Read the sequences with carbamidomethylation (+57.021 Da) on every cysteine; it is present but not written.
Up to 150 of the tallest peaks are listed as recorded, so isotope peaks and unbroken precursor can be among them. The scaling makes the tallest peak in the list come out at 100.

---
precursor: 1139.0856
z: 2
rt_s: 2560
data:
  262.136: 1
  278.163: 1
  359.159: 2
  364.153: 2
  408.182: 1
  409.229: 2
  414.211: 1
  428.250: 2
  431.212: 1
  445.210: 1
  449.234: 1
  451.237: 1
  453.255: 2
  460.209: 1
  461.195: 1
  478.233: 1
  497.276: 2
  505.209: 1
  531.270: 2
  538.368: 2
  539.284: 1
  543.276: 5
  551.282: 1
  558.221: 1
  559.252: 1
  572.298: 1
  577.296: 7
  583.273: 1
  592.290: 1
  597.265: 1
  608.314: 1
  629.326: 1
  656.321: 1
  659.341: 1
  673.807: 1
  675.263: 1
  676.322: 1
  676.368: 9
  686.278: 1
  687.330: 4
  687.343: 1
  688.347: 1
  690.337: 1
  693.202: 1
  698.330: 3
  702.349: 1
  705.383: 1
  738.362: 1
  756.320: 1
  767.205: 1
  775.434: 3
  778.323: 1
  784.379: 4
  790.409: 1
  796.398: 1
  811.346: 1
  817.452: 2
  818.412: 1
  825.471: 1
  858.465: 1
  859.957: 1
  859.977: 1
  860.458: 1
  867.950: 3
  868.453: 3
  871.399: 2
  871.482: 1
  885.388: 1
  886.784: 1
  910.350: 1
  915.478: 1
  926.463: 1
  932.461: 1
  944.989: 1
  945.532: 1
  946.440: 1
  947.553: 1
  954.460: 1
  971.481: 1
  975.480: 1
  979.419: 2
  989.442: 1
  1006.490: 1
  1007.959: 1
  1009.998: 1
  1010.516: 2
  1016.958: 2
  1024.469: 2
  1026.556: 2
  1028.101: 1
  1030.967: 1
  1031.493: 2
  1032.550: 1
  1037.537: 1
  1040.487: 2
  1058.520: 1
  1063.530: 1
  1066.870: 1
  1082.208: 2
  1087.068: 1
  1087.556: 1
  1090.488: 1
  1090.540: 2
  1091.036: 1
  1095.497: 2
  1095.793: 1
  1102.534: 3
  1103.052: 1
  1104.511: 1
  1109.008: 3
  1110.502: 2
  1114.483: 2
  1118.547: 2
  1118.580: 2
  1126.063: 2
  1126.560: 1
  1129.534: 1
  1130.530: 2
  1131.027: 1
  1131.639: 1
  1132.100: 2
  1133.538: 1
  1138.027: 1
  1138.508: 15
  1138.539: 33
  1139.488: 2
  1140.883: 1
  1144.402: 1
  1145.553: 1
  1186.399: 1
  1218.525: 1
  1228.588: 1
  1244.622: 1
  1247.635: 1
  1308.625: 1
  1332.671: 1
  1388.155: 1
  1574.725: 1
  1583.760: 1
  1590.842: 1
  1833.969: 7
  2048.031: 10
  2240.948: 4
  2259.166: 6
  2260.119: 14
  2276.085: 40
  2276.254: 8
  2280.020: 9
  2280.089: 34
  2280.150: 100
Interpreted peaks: y4+ 449.234, y6+ +GA 577.296, y7+ +V 676.368, y8+ +V 775.434, y12+ 1247.635, y15+ +PFV 1590.842, y16++ +K 859.957, y17+ +D 1833.969, b6+ 687.330, b7+ +P 784.379, y7-NH3+ 659.341, y9-NH3+ 871.482, y16++ M+1 860.458
Proposed peptides:
  NITDDKPFVNNMIVVGASTNK [0.90]
Chemical formula: C98H161N27O33S
Matched intensity: 8%
Backbone bonds with an ion: 9 of 20
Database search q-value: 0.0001
Observed mass: 2276.157 Da
Stretches of unproven order: N1-D4, F8-V9, N10-I13, G16-A17, S18-K21

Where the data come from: Source organism: Chryseobacterium nematophagum. Sample conditions: material: culture supernatant (secreted proteins); time: overnight culture; extract: TCA precipitation. Peptides were produced with trypsin as the protease. Analysis was carried out on timsTOF HT.